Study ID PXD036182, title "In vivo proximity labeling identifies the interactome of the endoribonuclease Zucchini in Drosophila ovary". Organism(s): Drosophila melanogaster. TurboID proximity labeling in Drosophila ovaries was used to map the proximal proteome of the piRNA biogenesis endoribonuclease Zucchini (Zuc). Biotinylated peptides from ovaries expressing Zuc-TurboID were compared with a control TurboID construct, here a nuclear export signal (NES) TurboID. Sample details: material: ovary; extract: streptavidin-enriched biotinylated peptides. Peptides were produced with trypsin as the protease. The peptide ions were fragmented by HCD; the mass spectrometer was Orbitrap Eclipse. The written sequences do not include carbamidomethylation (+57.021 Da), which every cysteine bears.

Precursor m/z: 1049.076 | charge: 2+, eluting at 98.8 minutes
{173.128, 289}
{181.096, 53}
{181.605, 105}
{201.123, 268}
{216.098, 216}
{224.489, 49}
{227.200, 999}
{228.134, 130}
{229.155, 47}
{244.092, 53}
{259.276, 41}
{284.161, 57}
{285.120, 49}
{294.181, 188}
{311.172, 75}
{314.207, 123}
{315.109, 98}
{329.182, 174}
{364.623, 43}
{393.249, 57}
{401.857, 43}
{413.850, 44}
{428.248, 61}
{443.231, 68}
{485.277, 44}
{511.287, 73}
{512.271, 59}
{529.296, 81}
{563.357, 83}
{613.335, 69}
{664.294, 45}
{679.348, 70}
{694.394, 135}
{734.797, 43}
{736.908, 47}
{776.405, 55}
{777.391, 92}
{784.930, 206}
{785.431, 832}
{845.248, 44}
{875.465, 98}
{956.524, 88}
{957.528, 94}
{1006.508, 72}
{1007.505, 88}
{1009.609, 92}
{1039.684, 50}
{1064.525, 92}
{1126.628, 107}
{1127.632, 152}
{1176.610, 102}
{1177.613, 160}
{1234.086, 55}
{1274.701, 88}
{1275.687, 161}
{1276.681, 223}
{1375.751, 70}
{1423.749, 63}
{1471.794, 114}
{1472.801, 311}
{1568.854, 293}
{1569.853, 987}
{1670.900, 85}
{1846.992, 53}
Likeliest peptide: SLLNTPPTFGIYVMGLVFK 99%
Mods: none; Elemental formula: C101H157N21O25S; Monoisotopic mass: 2096.1380 Da; Bond coverage: 11 of 18; Protein: Phosphoserine aminotransferase (Psat, Q9VAN0); Position in protein: 232-250; Protein's organism: Drosophila melanogaster; Neutral mass: 2096.137 Da
Fragment matches:
294.18 y2 +FK
393.25 y3 +V
563.36 y5 +GL
694.39 y6 +M
956.52 y8 +YV
1126.63 y10 +GI
1471.79 y13 +PTF
1568.85 y14 +P
784.93 y14++
201.12 b2 +SL
314.21 b3 +L
428.25 b4 +N
529.30 b5 +T
511.29 b5-H2O
512.27 b5-NH3
173.13 a2
311.17 LNT-H2O internal
329.18 LNT internal
443.23 PPTF internal
613.34 PPTFGI internal
679.35 PTFGIY internal
957.53 y8 isotope